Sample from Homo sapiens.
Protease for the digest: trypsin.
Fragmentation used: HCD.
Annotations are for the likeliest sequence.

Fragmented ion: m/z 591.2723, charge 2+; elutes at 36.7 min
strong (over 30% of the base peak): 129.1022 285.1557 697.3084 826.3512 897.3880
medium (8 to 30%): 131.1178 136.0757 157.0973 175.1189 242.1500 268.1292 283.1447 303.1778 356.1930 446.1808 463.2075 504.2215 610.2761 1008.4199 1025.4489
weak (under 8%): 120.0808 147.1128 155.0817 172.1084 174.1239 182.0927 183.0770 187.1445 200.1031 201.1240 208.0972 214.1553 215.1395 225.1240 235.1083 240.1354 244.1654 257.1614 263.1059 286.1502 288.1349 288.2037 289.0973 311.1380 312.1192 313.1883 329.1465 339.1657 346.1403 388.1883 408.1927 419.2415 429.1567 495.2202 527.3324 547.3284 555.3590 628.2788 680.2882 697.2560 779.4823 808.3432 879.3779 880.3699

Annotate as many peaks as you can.
175.1189: y1 +R, 303.1778: y2 +Q, 463.2075: y3 +C[+57.0215], 610.2761: y4 +F, 697.3084: y5 +S, 826.3512: y6 +E, 897.3880: y7 +A, 1025.4489: y8 +Q, 157.0973: b1 +[+43.0058]-L, 285.1557: b2 +Q, 356.1930: b3 +A, 286.1502: y2-NH3, 446.1808: y3-NH3, 680.2882: y5-NH3, 808.3432: y6-H2O, 880.3699: y7-NH3, 1008.4199: y8-NH3, 504.2215: y8-H2O^2, 268.1292: b2-NH3, 339.1657: b3-NH3, 129.1022: a1, 257.1614: a2, 172.1084: internal-QA-CO, 200.1031: internal-QA, 235.1083: internal-SF, 289.0973: internal-C[+57.0215]Q, 329.1465: internal-QAE, 120.0808: Imm-F

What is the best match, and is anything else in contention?
[+43.0058]-LQAESFC[+57.0215]QR
Match confidence: 99%

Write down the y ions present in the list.
y1, y2, y3, y4, y5, y6, y7 and y8.